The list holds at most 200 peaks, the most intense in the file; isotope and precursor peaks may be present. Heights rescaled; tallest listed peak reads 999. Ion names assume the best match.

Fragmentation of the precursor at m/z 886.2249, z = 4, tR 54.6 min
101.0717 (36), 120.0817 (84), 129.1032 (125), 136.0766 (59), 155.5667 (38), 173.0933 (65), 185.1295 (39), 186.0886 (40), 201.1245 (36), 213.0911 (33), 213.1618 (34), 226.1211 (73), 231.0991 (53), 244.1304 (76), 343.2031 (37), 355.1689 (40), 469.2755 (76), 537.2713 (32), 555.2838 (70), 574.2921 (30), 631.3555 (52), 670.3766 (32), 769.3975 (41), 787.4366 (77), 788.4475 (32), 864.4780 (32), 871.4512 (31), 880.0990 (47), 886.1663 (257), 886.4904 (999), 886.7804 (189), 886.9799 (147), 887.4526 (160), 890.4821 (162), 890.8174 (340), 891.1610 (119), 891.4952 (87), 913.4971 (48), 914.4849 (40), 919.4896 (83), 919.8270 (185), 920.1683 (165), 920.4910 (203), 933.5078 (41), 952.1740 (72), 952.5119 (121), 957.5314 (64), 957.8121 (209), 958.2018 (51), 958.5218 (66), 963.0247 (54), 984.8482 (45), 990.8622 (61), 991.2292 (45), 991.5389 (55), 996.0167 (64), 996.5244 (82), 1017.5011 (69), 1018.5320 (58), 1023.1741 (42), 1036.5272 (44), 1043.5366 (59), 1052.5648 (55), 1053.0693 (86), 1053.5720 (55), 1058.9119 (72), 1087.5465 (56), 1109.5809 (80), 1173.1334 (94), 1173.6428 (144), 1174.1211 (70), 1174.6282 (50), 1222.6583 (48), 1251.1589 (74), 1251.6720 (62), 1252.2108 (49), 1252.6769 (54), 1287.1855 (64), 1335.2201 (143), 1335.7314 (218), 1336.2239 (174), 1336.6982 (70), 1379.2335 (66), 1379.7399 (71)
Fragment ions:
ion	m/z
y6	631.36
y8	787.44
y10	1017.50
y17++	996.02
y18++	1052.56
y20++	1173.13
y21++	1222.66
y24++	1335.22
y24+++	890.48
y25+++	919.49
b3	244.13
b3-H2O	226.12
b6-H2O	555.28
immonium Q	101.07
y24+++ iso1	890.82
y25+++ iso1	919.83
y25+++ iso2	920.17
y17++ iso1	996.52
y18++ iso1	1053.07
y18++ iso2	1053.57
y20++ iso1	1173.64
y24++ iso1	1335.73
y24++ iso2	1336.22
Best hit: AATESLVNSPAGVQILTWWKKMIDDGVATNLGR
ID confidence: 90%
Theoretical neutral mass: 3540.8399 Da; Precursor error: +8.6 ppm; Bond coverage: 10 of 32; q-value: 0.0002; Protein: Bacterial extracellular solute-binding protein (DEACI_1310, A0A8S0XVX2); Organism: Acididesulfobacillus acetoxydans; Observed mass: 3540.870 Da

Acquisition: Sample origin: Acididesulfobacillus acetoxydans. Cells sonicated, proteins reduced, alkylated, captured by protein aggregation capture, trypsin digested, C8 cleanup; nanoLC EASY-nLC1000 C18 50 min gradient, Orbitrap Exploris 480 DDA, MaxQuant LFQ. Experimental condition: strain: DSM 29876; material: cells; medium: anoxic basal medium with glycerol and yeast extract; time: mid-exponential phase; treatment: sulfate as electron acceptor (20 mM sulfate). The protease here was trypsin. The fragmentation method was HCD, and the measurements were made on Orbitrap Exploris 480.